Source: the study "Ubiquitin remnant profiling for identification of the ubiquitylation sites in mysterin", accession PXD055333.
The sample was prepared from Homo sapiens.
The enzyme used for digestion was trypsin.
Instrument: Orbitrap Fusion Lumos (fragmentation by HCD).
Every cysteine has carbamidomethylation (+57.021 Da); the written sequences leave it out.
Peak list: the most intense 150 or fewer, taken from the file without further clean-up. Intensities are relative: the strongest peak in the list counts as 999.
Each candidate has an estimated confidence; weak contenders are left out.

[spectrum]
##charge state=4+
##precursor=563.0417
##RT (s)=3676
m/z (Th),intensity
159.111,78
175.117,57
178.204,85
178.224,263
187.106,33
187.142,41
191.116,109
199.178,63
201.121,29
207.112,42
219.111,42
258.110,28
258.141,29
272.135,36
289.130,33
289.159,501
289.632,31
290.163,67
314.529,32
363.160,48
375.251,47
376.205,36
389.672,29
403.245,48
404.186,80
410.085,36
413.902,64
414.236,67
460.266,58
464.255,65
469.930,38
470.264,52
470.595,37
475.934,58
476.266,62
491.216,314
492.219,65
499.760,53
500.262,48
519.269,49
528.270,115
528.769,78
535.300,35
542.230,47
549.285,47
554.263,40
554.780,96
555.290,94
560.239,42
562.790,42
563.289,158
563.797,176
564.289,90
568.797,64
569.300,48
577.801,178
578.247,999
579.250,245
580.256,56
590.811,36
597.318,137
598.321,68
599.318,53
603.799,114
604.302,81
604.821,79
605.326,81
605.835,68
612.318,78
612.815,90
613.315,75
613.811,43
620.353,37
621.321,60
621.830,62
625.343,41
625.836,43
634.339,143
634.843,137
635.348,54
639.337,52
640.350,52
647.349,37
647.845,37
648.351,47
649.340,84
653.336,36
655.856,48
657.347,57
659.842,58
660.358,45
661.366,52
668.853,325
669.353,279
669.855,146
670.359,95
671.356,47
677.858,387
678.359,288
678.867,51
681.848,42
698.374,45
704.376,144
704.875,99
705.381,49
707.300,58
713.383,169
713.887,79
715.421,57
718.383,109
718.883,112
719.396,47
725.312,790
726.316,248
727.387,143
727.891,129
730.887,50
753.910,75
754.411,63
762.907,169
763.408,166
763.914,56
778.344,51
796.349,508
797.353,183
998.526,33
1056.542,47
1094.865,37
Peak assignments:
  175.117 y1 +R
  289.159 y2 +N
  404.186 y3 +D
  491.216 y4 +S
  578.247 y5 +S
  725.312 y6 +F
  363.160 y6++
  796.349 y7 +A
  403.245 b3 +RFV
  460.266 b4 +G
  597.318 b5 +H
  698.374 b6 +T
  528.270 b8++ +K(gg)D
  577.801 b9++ +V
  634.339 b10++ +L
  677.858 b11++ +S
  727.387 b12++ +V
  762.907 b13++ +A
  272.135 y2-NH3
  560.239 y5-H2O
  707.300 y6-H2O
  778.344 y7-H2O
  389.672 y7-H2O++
  519.269 b8-H2O++
  568.797 b9-H2O++
  625.343 b10-H2O++
  625.836 b10-NH3++
  668.853 b11-H2O++
  718.383 b12-H2O++
  718.883 b12-NH3++
  753.910 b13-H2O++
  375.251 a3
  159.111 internal SV-CO
  187.106 internal SV
  191.116 internal AF-CO
  201.121 internal LS
  219.111 internal AF
  258.141 internal SVA
  290.163 y2 isotope
  492.219 y4 isotope
  528.769 b8++ isotope
  569.300 b9-H2O++ isotope
  579.250 y5 isotope
  580.256 y5 2nd isotope
  598.321 b5 isotope
  599.318 b5 2nd isotope
  634.843 b10++ isotope
  635.348 b10++ 2nd isotope
  669.353 b11-H2O++ isotope
  669.855 b11-H2O++ 2nd isotope
  670.359 b11-H2O++ 3rd isotope
  678.359 b11++ isotope
  726.316 y6 isotope
  727.891 b12++ isotope
  754.411 b13-H2O++ isotope
  763.408 b13++ isotope
  763.914 b13++ 2nd isotope
  797.353 y7 isotope
Proposed peptides:
1) RFVGHTK(gg)DVLSVAFSSDNR	firm
Modified residues: a diglycine remnant of ubiquitin on K7 | Molecular formula: C97H153N31O31 | Calculated monoisotopic mass: 2248.1349 Da | Bond coverage: 15 of 18 | From protein: Small ribosomal subunit protein RACK1 (RACK1, P63244) | Residues: 100-118 | Species: Homo sapiens | Precursor neutral mass: 2248.138 Da | Residues the ladder does not order: R1-V3, K7-D8